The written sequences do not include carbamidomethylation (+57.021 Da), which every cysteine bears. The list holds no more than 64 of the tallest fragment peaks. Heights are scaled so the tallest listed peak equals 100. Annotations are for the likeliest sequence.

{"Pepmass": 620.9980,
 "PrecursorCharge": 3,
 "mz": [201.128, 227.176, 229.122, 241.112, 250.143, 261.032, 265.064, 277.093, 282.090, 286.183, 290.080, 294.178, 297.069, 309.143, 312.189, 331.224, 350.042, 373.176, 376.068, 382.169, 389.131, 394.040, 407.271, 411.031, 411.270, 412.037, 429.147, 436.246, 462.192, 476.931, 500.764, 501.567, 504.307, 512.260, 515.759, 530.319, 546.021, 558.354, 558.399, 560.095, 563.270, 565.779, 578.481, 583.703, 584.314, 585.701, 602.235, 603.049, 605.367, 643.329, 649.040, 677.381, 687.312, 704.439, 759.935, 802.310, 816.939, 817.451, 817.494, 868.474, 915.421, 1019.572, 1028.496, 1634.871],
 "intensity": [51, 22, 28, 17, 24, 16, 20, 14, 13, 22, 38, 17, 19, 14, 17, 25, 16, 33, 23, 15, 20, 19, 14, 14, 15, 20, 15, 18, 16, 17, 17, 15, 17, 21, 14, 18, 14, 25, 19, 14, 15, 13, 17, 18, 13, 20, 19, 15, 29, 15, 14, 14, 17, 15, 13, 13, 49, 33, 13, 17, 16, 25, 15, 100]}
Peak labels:
294.18 → y2
407.27 → y3
605.37 → y5
704.44 → y6
530.32 → y9²⁺
816.94 → y14²⁺
229.12 → b2
915.42 → b8
1028.50 → b9
Best candidate: DIDSSHFLLEVTPLFK
How sure: 99%
Other contenders: none
Mods: none | Elemental formula: C87H133N19O26 | Calculated monoisotopic mass: 1859.9669 Da | Share of listed intensity explained: 15% | From protein: Cytochrome c mitochondrial import factor CYC2 (CYC2, P38909) | Species: Saccharomyces cerevisiae | Order taken from the database: D1-I2, D3-F7, T12-P13, F15-K16

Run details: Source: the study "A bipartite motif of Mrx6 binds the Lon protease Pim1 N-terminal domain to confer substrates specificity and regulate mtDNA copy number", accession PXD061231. The sample was prepared from Saccharomyces cerevisiae. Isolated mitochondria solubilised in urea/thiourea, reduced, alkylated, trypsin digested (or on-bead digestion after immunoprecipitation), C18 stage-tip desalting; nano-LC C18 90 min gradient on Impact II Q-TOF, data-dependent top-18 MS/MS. Recorded for this sample: material: mitochondria. Proteolysis: trypsin. Run on impact II. Charge deconvolution was applied to those fragments whose charge was readable.